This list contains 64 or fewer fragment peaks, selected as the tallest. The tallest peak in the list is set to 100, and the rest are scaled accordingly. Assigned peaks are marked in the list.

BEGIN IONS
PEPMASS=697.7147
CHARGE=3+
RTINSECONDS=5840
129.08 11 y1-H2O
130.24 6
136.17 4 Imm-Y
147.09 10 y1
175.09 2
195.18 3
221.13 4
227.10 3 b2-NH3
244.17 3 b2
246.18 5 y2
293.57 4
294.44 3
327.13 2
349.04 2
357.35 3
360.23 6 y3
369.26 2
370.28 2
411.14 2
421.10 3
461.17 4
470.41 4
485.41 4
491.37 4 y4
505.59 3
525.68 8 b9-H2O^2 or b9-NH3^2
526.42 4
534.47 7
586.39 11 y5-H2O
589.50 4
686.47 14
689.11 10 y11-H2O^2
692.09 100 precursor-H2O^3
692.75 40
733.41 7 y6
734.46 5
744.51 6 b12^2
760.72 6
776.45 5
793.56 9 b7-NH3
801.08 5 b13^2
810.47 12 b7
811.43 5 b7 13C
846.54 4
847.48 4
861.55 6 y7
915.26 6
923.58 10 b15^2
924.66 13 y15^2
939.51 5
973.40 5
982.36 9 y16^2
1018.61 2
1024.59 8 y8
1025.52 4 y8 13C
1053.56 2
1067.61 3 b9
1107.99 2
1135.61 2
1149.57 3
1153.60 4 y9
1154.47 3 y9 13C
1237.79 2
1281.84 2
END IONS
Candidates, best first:
- QDLARLLKEYQELMNVK | almost certain, 99%
Modifications: none
Elemental formula: C92H155N25O28S
Calculated mass: 2090.1194 Da
Precursor mass error: +1.4 ppm
Intensity explained: 61%
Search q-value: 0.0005
Neutral mass: 2090.122 Da

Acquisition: The sample was prepared from Homo sapiens. Conditions of this sample: strain: MDA-MB-231; material: cell lysate; treatment: plated on fibrillar type I collagen; time: 90 min on collagen; extract: anti-GFP immunoprecipitation (GFP-Trap), on-bead digest. Proteolysis was carried out with trypsin. Mass spectrometer Orbitrap Fusion, fragmentation HCD. The fragment scans are low resolution (about ±0.5 m/z).